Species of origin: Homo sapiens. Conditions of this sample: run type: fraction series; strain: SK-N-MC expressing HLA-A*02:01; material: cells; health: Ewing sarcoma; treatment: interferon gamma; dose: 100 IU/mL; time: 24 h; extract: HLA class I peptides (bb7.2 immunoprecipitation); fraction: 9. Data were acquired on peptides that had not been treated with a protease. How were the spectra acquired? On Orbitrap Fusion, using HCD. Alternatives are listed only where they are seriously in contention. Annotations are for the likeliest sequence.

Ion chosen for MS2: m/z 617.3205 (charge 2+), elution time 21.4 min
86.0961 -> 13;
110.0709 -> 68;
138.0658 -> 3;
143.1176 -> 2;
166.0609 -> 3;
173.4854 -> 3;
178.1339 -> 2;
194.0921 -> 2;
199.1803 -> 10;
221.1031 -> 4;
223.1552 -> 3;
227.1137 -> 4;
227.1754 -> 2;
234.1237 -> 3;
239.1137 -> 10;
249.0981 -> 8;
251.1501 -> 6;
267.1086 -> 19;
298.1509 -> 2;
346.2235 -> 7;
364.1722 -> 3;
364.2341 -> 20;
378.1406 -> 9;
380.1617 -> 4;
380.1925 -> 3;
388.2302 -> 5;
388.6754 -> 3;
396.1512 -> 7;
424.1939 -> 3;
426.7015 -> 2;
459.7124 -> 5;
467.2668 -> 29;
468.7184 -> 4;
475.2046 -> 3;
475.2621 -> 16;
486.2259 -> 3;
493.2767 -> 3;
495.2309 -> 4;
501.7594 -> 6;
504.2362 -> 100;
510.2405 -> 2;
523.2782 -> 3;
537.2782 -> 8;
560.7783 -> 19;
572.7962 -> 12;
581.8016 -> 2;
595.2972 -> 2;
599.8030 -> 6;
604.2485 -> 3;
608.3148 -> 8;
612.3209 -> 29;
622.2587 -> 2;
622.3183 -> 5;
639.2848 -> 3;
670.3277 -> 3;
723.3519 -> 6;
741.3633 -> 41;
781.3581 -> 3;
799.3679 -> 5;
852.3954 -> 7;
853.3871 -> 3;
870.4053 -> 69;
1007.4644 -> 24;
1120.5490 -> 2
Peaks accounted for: {"imm L/I": 86.0961, "imm H": 110.0709, "a2": 199.1803, "int. LH-CO": 223.1552, "b2": 227.1754, "int. HE-CO": 239.1137, "int. HE-H2O": 249.0981, "int. LH": 251.1501, "int. HE": 267.1086, "y6-NH3(2+)": 298.1509, "b3-H2O": 346.2235, "b3": 364.2341, "int. HEE-H2O": 378.1406, "b6(2+)": 380.1925, "y4": 388.2302, "int. HEE": 396.1512, "y8-H2O(2+)": 426.7015, "y5": 475.2621, "b4": 493.2767, "y9-H2O(2+)": 495.2309, "b8(2+)": 501.7594, "y9(2+)": 504.2362, "int. EHSR": 510.2405, "b9(2+)": 537.2782, "y10(2+)": 560.7783, "b10(2+)": 572.7962, "y6-NH3": 595.2972, "p-H2O(2+)": 608.3148, "y6": 612.3209, "b5": 622.3183, "y7-H2O": 723.3519, "y7": 741.3633, "y8-H2O": 852.3954, "y8-NH3": 853.3871, "y8": 870.4053, "y9": 1007.4644, "y10": 1120.5490}
Interpretation: LLHEEHSRAAA
P(correct): 99%
PTMs: none | Molecular formula: C52H84N18O17 | Calculated mass: 1232.6262 Da | Precursor mass error: +0.2 ppm | Intensity explained: 83% | Cleavages seen: 10 of 10 | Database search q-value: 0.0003 | From protein: Collagen alpha-1(IV) chain (COL4A1, P02462) | Organism: Homo sapiens | Observed mass: 1232.626 Da